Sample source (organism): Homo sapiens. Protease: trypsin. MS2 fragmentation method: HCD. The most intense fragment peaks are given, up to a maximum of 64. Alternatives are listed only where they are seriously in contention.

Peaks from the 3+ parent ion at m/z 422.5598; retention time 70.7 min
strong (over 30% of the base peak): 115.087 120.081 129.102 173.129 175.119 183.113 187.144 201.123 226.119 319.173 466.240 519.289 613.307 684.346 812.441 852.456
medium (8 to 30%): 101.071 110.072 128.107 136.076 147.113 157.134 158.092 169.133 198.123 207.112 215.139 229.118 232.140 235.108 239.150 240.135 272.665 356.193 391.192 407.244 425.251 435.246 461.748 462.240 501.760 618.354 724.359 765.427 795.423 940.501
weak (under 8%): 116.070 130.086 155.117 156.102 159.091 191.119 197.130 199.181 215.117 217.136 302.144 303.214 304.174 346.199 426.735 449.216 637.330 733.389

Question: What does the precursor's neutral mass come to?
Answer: From (m/z − 1.00728) × 3 we get 1264.658 Da.

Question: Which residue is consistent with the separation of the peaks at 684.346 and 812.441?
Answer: The gap amounts to 128.095; the matching residue is lysine (K) at residue mass 128.095.

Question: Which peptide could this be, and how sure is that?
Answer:
1) LDPQKAFFSGR (near certain, 99%)

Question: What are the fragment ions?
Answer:
imm(Q)	101.071
imm(F)	120.081
y1-NH3	158.092
y1	175.119
internal PQ-CO	198.123
a2	201.123
internal FS-CO	207.112
internal PQ	226.119
b2	229.118
y2	232.140
internal FS	235.108
y3-NH3	302.144
y3	319.173
internal PQKA	425.251
y4-NH3	449.216
y8-H2O²⁺	461.748
y8-NH3²⁺	462.240
y4	466.240
y5	613.307
y6	684.346
y7	812.441
y8	940.501

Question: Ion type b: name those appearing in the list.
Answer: b2.

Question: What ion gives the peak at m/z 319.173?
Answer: Assignment for m/z 319.173: y3, i.e. the last 3 residues (SGR), charge 1+.

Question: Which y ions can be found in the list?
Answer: y1, y2, y3, y4, y5, y6, y7 and y8.